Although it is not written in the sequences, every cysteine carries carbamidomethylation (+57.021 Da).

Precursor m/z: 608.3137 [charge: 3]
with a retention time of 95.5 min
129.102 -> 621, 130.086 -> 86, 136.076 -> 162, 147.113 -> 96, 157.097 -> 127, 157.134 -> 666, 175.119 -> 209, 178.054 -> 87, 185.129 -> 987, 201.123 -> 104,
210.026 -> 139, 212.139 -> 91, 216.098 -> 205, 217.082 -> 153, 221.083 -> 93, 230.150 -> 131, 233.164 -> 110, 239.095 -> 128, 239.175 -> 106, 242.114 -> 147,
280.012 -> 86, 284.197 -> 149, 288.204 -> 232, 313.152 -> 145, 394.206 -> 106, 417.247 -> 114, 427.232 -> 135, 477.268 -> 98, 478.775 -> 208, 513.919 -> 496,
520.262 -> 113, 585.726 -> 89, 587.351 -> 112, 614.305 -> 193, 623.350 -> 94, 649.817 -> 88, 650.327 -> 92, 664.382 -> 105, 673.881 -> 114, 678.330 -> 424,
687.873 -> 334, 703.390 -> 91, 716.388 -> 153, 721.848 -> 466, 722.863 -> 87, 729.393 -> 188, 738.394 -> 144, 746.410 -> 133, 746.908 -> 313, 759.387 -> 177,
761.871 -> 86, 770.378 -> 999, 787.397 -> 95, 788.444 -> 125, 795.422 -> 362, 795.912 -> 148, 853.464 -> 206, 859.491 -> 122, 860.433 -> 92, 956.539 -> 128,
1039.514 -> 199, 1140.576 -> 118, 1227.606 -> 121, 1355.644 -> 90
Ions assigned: {"y1": 175.119, "y2": 288.204, "y3": 417.247, "y5": 587.351, "y6": 716.388, "y7": 853.464, "y7^2+": 427.232, "y9": 1039.514, "y9^2+": 520.262, "y10": 1140.576, "y11": 1227.606, "y11^2+": 614.305, "y12^2+": 649.817, "y13": 1355.644, "y13^2+": 678.330, "y14^2+": 721.848, "y15^2+": 770.378, "y15^3+": 513.919, "b2": 185.129, "b3": 284.197, "y15-NH3^2+": 761.871, "a2": 157.134, "int SGA": 216.098, "int PSG": 242.114, "int PSGA": 313.152}
Candidate sequences:
1) ALVPSGASTGEHEAVELR [firm, 99%]
Elemental formula: C77H127N23O28; Monoisotopic mass: 1821.9221 Da; Share of listed intensity explained: 54%; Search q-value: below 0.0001; Precursor neutral mass: 1821.919 Da; Order taken from the database: A1-L2, G10-E11, A14-V15

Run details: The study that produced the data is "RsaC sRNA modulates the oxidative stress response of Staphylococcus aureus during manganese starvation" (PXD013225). The analysed material came from Staphylococcus aureus. Conditions of this sample: material: cytoplasmic proteins; method: label-free nanoLC-MS/MS. Digestion protease: trypsin.